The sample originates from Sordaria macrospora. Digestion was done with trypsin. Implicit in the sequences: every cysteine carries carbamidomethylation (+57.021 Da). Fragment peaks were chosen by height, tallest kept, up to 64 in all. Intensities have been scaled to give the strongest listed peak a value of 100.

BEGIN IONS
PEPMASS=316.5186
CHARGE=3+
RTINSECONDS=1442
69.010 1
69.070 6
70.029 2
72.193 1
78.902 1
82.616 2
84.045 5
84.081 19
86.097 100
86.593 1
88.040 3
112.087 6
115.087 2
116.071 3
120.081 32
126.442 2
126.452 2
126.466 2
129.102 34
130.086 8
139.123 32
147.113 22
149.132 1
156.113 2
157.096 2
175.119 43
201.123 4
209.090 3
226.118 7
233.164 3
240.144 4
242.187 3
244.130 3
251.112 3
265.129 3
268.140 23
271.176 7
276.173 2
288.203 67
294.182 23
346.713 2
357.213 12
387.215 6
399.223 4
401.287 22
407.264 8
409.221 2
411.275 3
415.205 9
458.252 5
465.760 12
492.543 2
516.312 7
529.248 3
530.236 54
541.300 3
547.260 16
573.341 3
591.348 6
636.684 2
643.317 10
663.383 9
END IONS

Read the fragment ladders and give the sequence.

The precursor appears at m/z 316.5186 with charge 3+; its neutral mass is 946.534 Da.

The y-ion series, read from the C-terminus, with a start of 19.018 (water plus a proton):
y1 175.119: +156.101 = R
y2 288.203: +113.084 = L/I
y3 401.287: +113.084 = L/I
y4 516.312: +115.025 = D
y5 663.383: +147.071 = F
How far from the last y ion to MH+? 284.16 = a gap that may be Q + R (this step gives no order)

That gives [284.16 Da]FDLLR; these steps do not settle the rest. Any L could be I.

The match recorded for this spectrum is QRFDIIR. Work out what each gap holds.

284.16 = QR (calculated 284.160)
Total: 946.535 Da calculated, 946.534 Da from the precursor.

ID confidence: 99%
Fragment matches:
ion	m/z
y1 +R	175.119
y2 +I	288.203
y3 +I	401.287
y4 +D	516.312
y5 +F	663.383
b4	547.260
b6^2 +II	387.215
y2-NH3	271.176
b2-NH3	268.140
b3-NH3	415.205
b4-H2O	529.248
b4-NH3	530.236
b4-H2O^2	265.129
b5-NH3	643.317
imm Q-NH3	84.045
imm L/I	86.097
imm D	88.040
imm R-NH3	112.087
imm F	120.081